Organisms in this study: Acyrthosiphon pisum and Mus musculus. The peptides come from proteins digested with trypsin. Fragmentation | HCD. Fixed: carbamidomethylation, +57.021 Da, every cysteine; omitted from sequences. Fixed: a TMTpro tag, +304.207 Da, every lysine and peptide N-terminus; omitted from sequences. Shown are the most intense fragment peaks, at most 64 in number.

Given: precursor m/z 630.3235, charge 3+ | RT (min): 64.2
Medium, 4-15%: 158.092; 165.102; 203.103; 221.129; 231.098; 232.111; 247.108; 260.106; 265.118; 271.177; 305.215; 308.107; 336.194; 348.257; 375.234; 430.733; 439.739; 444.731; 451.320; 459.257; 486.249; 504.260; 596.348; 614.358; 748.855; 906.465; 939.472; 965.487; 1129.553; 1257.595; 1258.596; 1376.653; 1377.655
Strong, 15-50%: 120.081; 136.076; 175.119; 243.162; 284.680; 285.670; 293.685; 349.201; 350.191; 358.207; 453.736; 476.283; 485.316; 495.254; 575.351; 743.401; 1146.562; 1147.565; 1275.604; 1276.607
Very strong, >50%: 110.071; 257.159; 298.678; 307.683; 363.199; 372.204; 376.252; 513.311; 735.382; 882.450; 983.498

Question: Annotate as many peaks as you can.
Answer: 110.071: immonium H, 120.081: immonium F, 136.076: immonium Y, 158.092: y1-17, 175.119: y1, 203.103: TE-28 internal, 231.098: TE internal, 232.111: CV-28 internal, 247.108: YT-18 internal, 257.159: b2^2, 260.106: CV internal, 265.118: YT internal, 271.177: y2-17, 298.678: b3-18^2, 305.215: cleaved tag, 307.683: b3^2, 308.107: FC internal, 348.257: a1, 358.207: y3-17, 363.199: b4-18^2, 372.204: b4^2, 375.234: y3, 376.252: b1, 444.731: b5-18^2, 453.736: b5^2, 459.257: y4-17, 476.283: y4, 485.316: a2, 495.254: b6-18^2, 504.260: b6^2, 513.311: b2, 575.351: y5, 596.348: b3-18, 614.358: b3, 735.382: y6, 743.401: b4, 748.855: b10-18^2, 882.450: y7, 906.465: b5, 965.487: y8-18, 983.498: y8, 1146.562: y9, 1147.565: y9 isotope, 1257.595: y10-18, 1258.596: y10-18 isotope, 1275.604: y10, 1276.607: y10 isotope, 1376.653: y11, 1377.655: y11 isotope

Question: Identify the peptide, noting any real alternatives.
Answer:
1. AHTEYTFCVTSLR (99%)